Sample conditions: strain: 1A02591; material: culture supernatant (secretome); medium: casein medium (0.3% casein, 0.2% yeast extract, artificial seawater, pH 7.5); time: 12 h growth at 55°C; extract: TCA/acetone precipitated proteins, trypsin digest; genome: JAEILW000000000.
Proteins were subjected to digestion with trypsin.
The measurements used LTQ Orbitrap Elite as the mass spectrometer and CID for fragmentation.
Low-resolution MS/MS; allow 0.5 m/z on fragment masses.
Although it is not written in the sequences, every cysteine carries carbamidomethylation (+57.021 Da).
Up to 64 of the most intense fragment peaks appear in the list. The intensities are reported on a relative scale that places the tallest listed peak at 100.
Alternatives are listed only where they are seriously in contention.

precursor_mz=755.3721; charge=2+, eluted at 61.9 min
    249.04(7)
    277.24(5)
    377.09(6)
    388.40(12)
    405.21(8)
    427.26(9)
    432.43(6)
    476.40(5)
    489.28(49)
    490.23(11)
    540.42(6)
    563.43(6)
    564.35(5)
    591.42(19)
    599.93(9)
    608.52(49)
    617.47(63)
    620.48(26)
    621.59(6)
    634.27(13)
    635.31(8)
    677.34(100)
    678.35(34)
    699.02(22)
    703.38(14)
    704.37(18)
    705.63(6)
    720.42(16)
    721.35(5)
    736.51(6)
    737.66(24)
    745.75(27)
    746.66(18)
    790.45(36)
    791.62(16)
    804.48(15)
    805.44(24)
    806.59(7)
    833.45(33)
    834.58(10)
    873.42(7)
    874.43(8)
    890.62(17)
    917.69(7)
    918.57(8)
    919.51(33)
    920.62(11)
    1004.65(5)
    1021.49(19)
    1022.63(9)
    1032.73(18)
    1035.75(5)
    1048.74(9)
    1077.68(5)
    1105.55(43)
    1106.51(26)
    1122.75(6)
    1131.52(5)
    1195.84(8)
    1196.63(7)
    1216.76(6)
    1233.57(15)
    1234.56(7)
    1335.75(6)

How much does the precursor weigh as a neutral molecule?
1508.730 Da [(m/z − 1.00728) × 2].

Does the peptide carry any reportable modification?
None to report.

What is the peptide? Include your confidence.
IYQGEELGMTNVR
Confidence: 0.99

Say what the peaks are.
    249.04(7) [a2]
    277.24(5) [b2]
    377.09(6) [none]
    388.40(12) [y3]
    405.21(8) [b3]
    427.26(9) [none]
    432.43(6) [none]
    476.40(5) [none]
    489.28(49) [y4]
    490.23(11) [y4 M+1]
    540.42(6) [none]
    563.43(6) [a5]
    564.35(5) [none]
    591.42(19) [b5]
    599.93(9) [none]
    608.52(49) [y11-18^2+]
    617.47(63) [y11^2+]
    620.48(26) [y5]
    621.59(6) [y5 M+1]
    634.27(13) [none]
    635.31(8) [none]
    677.34(100) [y6]
    678.35(34) [y6 M+1]
    699.02(22) [y12^2+]
    703.38(14) [b6-17]
    704.37(18) [none]
    705.63(6) [none]
    720.42(16) [b6]
    721.35(5) [b6 M+1]
    736.51(6) [none]
    737.66(24) [none]
    745.75(27) [none]
    746.66(18) [none]
    790.45(36) [y7]
    791.62(16) [y7 M+1]
    804.48(15) [none]
    805.44(24) [a7]
    806.59(7) [none]
    833.45(33) [b7]
    834.58(10) [b7 M+1]
    873.42(7) [b8-17]
    874.43(8) [none]
    890.62(17) [none]
    917.69(7) [none]
    918.57(8) [none]
    919.51(33) [y8]
    920.62(11) [y8 M+1]
    1004.65(5) [none]
    1021.49(19) [b9]
    1022.63(9) [b9 M+1]
    1032.73(18) [none]
    1035.75(5) [none]
    1048.74(9) [none]
    1077.68(5) [none]
    1105.55(43) [y10]
    1106.51(26) [y10 M+1]
    1122.75(6) [none]
    1131.52(5) [none]
    1195.84(8) [none]
    1196.63(7) [none]
    1216.76(6) [none]
    1233.57(15) [y11]
    1234.56(7) [y11 M+1]
    1335.75(6) [b12]